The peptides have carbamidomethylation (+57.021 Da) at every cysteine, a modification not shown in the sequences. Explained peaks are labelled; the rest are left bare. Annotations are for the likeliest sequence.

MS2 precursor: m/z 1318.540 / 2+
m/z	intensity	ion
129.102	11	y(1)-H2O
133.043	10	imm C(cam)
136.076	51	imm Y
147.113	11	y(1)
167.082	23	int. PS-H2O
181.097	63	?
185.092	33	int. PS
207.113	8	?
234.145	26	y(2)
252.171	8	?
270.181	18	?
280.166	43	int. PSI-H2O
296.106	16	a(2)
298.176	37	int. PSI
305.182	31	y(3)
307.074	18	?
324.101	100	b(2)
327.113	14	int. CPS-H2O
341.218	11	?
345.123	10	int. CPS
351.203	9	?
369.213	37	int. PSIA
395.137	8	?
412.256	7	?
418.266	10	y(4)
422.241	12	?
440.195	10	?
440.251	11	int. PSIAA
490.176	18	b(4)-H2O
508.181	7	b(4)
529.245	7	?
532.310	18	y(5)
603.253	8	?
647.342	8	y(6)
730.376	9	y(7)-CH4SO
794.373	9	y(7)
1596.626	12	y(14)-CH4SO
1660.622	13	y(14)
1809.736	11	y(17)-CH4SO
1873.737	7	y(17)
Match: YCPSIAAGGVSCCSDEQM[+15.9949]DNLASK, probability 0.90
Chemical formula: C104H166N30O42S4 | Theoretical neutral mass: 2635.0659 Da | Bond coverage: 11 of 23 | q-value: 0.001 | Precursor neutral mass: 2635.065 Da | Residues the ladder does not order: Y1-C2, P3-S4, I5-A7, G8-V10, S11-Q17

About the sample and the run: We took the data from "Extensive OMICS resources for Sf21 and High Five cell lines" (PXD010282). Species listed for the study: Spodoptera frugiperda and Trichoplusia ni. The sample: strain: Sf21; material: cells; extract: tryptic peptides, high pH reversed-phase prefractionated; method: MaxQuant Andromeda peak list, HCD FTMS. The peptides result from digestion with trypsin. Peaks come from MaxQuant's processed lists, in which most multiply charged fragments are given as 1+.